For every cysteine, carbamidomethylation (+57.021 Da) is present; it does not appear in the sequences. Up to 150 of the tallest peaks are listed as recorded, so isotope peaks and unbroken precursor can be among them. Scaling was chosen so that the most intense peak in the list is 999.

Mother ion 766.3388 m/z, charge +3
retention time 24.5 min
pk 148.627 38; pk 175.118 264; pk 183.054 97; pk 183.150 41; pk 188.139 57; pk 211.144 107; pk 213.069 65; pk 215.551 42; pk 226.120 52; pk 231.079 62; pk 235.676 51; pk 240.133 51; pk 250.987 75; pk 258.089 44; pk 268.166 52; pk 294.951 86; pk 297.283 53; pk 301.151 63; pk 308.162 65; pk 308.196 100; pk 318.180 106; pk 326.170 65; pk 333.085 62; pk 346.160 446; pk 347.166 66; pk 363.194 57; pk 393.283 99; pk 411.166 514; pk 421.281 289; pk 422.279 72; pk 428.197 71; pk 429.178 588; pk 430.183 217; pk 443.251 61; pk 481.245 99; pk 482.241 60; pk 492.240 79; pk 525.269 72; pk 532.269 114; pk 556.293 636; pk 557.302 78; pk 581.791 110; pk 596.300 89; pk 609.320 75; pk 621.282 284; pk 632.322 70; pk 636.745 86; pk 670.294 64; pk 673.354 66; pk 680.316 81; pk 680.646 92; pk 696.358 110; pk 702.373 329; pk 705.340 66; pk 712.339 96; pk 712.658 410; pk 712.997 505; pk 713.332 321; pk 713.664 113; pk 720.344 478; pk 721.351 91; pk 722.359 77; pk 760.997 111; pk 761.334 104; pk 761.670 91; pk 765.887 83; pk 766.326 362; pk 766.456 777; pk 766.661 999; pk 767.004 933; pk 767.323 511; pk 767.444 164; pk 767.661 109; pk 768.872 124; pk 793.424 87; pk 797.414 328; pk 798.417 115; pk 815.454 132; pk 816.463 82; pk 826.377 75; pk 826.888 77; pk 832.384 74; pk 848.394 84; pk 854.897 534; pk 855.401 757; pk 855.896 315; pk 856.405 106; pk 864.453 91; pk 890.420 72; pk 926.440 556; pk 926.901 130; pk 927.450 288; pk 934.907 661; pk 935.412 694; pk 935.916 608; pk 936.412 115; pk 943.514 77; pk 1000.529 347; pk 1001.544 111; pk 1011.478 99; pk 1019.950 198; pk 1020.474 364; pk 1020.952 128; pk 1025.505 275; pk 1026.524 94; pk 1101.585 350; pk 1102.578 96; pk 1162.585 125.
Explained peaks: 175.12 = y1; 363.19 = y3; 696.36 = y6; 797.41 = y7; 926.44 = y8; 1025.51 = y9; 1162.59 = y10; 581.79 = y10++; 632.32 = y11++; 712.34 = y12++; 768.87 = y13++; 826.38 = y14++; 854.90 = y15++; 934.91 = y16++; 636.75 = b10++; 532.27 = y5-NH3; 333.09 = CGD internal; 798.42 = y7 13C; 855.40 = y15++ 13C; 855.90 = y15++ 13C2; 856.41 = y15++ 13C3; 927.45 = y8 13C; 935.41 = y16++ 13C; 935.92 = y16++ 13C2; 936.41 = y16++ 13C3
Call: [Carbamyl]-CPKCGDLCTHVETFVSSTR (probable)
Modified residues: carbamylation on the N-terminus
Theoretical neutral mass: 2296.0035 Da
Error: -3.9 ppm
Intensity explained: 31%
Bonds covered: 13 of 18
Organism: Homo sapiens
Observed mass: 2295.995 Da
Residues the ladder does not order: C1-K3, F14-S16, S17-T18

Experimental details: The sample derives from Homo sapiens. Protein amino groups acetylated, ubiquitin removed by USP2 catalytic core, freed lysine amines chemically tagged; ubiquitinated peptides isolated by COFRADIC fractionation; LC-MS/MS on Q Exactive. Enzyme used for proteolysis: trypsin. Ion dissociation was performed by HCD.